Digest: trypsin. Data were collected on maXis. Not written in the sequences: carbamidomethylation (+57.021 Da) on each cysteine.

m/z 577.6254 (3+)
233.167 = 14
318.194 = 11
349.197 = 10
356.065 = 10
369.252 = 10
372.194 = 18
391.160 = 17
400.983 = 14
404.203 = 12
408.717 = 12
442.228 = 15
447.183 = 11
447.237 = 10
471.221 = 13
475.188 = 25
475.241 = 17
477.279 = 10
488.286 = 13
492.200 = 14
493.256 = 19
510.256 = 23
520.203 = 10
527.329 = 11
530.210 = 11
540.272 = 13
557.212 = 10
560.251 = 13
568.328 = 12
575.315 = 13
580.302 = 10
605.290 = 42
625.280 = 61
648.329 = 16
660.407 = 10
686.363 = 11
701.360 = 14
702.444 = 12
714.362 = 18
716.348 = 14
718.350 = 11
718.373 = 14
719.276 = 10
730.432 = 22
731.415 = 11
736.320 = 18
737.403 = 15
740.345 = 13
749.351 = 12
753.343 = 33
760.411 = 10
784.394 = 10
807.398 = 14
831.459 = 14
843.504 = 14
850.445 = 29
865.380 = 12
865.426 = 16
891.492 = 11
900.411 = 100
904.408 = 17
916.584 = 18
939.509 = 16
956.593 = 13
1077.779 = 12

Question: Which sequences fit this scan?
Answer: IQEAYLIFQDFSEK
Confidence: 99%
Alternative assignments: none in contention

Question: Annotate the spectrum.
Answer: [(391.16, "internal FQD"), (442.23, "b(4)"), (510.26, "y(4)"), (605.29, "b(5)"), (625.28, "y(5)"), (718.37, "b(6)"), (736.32, "y(6)-NH3"), (753.34, "y(6)"), (831.46, "b(7)"), (900.41, "y(7)")]

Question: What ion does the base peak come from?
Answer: For m/z 900.411, the assignment is y(7): the last 7 residues (FQDFSEK), charge 1+.

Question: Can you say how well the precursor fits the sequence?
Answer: The computed m/z is 577.6260; the error is therefore -1.1 ppm.

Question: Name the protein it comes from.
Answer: Coatomer subunit epsilon-1 (At1g30630, Q9SA78), residues 188 to 201.

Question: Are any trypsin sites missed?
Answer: Zero missed sites.